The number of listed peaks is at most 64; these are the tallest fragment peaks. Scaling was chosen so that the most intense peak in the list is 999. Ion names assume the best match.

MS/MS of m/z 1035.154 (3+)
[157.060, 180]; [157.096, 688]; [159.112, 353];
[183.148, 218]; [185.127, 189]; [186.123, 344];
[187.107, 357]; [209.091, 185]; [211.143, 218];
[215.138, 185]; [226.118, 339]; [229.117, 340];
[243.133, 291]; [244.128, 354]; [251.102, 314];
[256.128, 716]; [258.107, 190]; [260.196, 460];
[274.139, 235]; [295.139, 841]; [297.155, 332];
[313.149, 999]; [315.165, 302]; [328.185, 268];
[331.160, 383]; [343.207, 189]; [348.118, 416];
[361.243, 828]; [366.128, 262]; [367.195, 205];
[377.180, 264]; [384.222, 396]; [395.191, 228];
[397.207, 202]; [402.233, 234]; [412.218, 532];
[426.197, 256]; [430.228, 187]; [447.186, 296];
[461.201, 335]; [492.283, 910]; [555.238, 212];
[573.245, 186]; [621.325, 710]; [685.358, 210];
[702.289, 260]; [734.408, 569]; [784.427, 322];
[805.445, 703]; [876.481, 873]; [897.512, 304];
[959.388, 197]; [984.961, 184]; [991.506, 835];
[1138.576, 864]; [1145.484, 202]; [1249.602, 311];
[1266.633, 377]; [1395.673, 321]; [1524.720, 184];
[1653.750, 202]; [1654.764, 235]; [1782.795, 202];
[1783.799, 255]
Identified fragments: {"260.196": "y_2", "361.243": "y_3", "492.283": "y_4", "621.325": "y_5", "734.408": "y_6", "805.445": "y_7", "876.481": "y_8", "991.506": "y_9", "1138.576": "y_10", "1266.633": "y_11", "1395.673": "y_12", "1524.720": "y_13", "1653.750": "y_14", "1782.795": "y_15", "157.096": "b_2", "244.128": "b_3", "331.160": "b_4", "430.228": "b_5", "1249.602": "y_11-NH3", "226.118": "b_3-H2O", "313.149": "b_4-H2O", "412.218": "b_5-H2O", "402.233": "a_5", "159.112": "int. VS-CO", "185.127": "int. AL", "186.123": "int. GK", "187.107": "int. VS", "215.138": "int. TL", "229.117": "int. LD", "243.133": "int. LE", "251.102": "int. YS", "256.128": "int. VSS-H2O", "258.107": "int. EQ", "274.139": "int. VSS", "297.155": "int. EGK-H2O", "315.165": "int. EGK", "328.185": "int. VLD", "348.118": "int. DYS-H2O", "366.128": "int. DYS", "1654.764": "y_14 13C", "1783.799": "y_15 13C"}
Best hit: GVSSVLDYSVEGKEEEEQFDAALEMTLK - 0.99
PTMs: none | Bonds covered: 18 of 27 | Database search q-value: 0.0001 | Protein: Proline dehydrogenase (Fjoh_2814, A5FG39) | Protein positions: 85-112 | Organism: Flavobacterium johnsoniae | Stretches of unproven order: G1-V2, L6-K13, L27-K28

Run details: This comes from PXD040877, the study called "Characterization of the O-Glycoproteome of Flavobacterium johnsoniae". The analysed material came from Flavobacterium johnsoniae UW101. The protease here was trypsin. The measurements were made on Orbitrap Fusion Lumos.